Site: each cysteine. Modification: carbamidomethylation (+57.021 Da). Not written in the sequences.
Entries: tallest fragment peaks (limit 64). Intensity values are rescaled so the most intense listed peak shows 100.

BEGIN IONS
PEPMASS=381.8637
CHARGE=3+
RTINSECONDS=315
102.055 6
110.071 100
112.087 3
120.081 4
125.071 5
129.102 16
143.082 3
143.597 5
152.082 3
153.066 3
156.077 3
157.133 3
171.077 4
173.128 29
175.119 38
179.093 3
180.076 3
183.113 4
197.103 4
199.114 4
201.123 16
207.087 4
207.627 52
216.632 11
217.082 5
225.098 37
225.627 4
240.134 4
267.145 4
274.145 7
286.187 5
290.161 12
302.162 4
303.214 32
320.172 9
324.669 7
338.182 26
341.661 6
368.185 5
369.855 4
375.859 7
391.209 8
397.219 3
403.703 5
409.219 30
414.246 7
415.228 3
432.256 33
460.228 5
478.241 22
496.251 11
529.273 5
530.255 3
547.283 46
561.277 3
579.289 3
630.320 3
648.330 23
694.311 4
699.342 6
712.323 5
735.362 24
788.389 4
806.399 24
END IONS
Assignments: y_1 +R = 175.12; y_2 +K = 303.21; y_3 +E = 432.26; y_3(2+) = 216.63; y_4 +D = 547.28; y_4(2+) = 274.15; y_5 +T = 648.33; y_5(2+) = 324.67; y_6 +S = 735.36; y_6(2+) = 368.19; y_7 +A = 806.40; y_7(2+) = 403.70; b_2 +HS = 225.10; b_3 +L = 338.18; b_4 +A = 409.22; b_5 +S = 496.25; b_7 +TD = 712.32; y_2-NH3 = 286.19; y_2-NH3(2+) = 143.60; y_3-H2O = 414.25; y_3-NH3 = 415.23; y_3-H2O(2+) = 207.63; y_4-H2O = 529.27; y_4-NH3 = 530.26; y_5-H2O = 630.32; y_7-H2O = 788.39; b_2-H2O = 207.09; b_3-H2O = 320.17; b_4-H2O = 391.21; b_5-H2O = 478.24; b_6-H2O = 579.29; b_7-H2O = 694.31; a_2 = 197.10; precursor-H2O(3+) = 375.86; internal-SL-CO = 173.13; internal-SL-H2O = 183.11; internal-SL = 201.12; internal-TD = 217.08; imm(E) = 102.06; imm(H) = 110.07; imm(R-NH3) = 112.09
Peptide call: HSLASTDEKR
Chance of being right: 0.99
Chemical formula: C46H78N16O18
Calculated monoisotopic mass: 1142.5680 Da
Mass error: +1.1 ppm
Intensity explained: 86%
Cleavages seen: 8 of 9
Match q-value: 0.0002
Precursor neutral mass: 1142.569 Da
Order not shown by the fragments: H1-S2

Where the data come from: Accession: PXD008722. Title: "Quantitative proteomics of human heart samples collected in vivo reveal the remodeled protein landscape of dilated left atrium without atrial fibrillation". Material from Homo sapiens was analysed. Enzyme: trypsin. MS/MS on Q Exactive, fragmentation by HCD.